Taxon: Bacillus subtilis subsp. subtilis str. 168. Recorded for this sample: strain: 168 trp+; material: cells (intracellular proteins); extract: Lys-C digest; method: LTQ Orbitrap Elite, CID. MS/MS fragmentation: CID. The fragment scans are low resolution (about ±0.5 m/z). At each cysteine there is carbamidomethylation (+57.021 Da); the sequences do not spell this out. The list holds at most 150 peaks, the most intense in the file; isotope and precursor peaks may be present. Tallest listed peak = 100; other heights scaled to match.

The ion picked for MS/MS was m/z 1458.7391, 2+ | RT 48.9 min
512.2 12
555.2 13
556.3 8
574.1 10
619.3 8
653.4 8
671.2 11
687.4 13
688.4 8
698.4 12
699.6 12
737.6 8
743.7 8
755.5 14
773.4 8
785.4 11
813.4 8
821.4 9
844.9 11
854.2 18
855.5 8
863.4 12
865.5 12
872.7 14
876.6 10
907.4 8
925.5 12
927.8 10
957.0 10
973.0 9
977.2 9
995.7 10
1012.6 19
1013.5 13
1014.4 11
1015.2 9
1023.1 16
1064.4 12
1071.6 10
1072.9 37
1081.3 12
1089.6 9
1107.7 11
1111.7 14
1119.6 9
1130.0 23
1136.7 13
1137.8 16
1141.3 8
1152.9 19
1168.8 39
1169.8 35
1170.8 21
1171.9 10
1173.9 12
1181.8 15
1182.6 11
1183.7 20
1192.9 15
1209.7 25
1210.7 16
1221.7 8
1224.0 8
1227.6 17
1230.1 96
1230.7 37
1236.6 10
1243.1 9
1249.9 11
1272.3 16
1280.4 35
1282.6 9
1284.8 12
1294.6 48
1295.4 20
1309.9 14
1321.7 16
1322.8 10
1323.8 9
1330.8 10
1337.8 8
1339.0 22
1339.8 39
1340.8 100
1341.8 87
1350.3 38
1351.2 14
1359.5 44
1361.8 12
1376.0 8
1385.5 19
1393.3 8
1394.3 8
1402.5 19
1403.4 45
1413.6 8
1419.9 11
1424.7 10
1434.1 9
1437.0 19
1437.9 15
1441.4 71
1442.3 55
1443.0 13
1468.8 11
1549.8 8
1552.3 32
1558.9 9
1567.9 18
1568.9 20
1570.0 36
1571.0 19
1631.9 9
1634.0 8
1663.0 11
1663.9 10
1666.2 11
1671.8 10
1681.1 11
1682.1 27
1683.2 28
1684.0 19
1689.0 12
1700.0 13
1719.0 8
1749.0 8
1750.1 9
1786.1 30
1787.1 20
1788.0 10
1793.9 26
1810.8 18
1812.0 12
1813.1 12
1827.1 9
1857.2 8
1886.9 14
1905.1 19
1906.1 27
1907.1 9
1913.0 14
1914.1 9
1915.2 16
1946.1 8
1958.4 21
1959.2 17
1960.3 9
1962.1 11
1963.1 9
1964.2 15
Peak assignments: 1012.6 -> y10; 1168.8 -> y11; 1340.8 -> y13; 671.2 -> y13²⁺; 1568.9 -> y15; 1682.1 -> y16; 1072.9 -> y20²⁺; 1294.6 -> y24²⁺; 773.4 -> b7; 872.7 -> b8; 1634.0 -> b15; 1749.0 -> b16; 1905.1 -> b17; 1962.1 -> b18; 755.5 -> b7-H2O; 1089.6 -> b10-NH3; 1330.8 -> b12-H2O; 1558.9 -> b14-H2O; 1886.9 -> b17-H2O; 1230.1 -> y23²⁺ or b23²⁺; 1013.5 -> y10 M+1; 1169.8 -> y11 M+1; 1341.8 -> y13 M+1; 1683.2 -> y16 M+1; 1750.1 -> b16 M+1; 1906.1 -> b17 M+1; 1963.1 -> b18 M+1
Match: SLEEGQEVSFEIVEGN(+0.98)RGPQASNVVKL
Chance of being right: 0.60
Competing matches: another sequence or form - 0.40